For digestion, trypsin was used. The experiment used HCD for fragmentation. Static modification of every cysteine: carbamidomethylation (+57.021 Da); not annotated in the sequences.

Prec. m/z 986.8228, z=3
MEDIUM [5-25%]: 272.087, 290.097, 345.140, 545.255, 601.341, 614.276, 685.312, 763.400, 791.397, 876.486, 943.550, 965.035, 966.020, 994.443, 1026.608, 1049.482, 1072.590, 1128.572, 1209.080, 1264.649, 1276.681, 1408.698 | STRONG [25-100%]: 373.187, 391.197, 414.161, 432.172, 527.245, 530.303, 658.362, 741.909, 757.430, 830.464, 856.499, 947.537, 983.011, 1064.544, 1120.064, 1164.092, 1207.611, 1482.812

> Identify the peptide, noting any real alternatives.
(carb)-VSDSISAQYPVVDHEFDAVVVGAGGAGLR (prob. 99%)

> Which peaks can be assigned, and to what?
- 1207.611: y24^2
- 414.161: b4-H2O
- 658.362: y8
- 983.011: y20^2
- 527.245: b5-H2O
- 1064.544: y21^2
- 757.430: y9
- 856.499: y10
- 432.172: b4
- 1164.092: y23^2
- 1120.064: y22-NH3^2
- 530.303: y6
- 272.087: int(SDS-H2O)
- 685.312: b7-H2O
- 345.140: b3
- 1128.572: y22^2
- 1026.608: y12
- 545.255: b5
- 614.276: b6-H2O
- 994.443: b9
- 290.097: int(SDS)
- 601.341: y7
- 1408.698: y28^2

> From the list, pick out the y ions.
y6, y7, y8, y9, y10, y12, y20, y21, y22, y23, y24 and y28.

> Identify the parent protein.
Succinate dehydrogenase [ubiquinone] flavoprotein subunit, mitochondrial (SDHA, P31040), residues 47 to 75.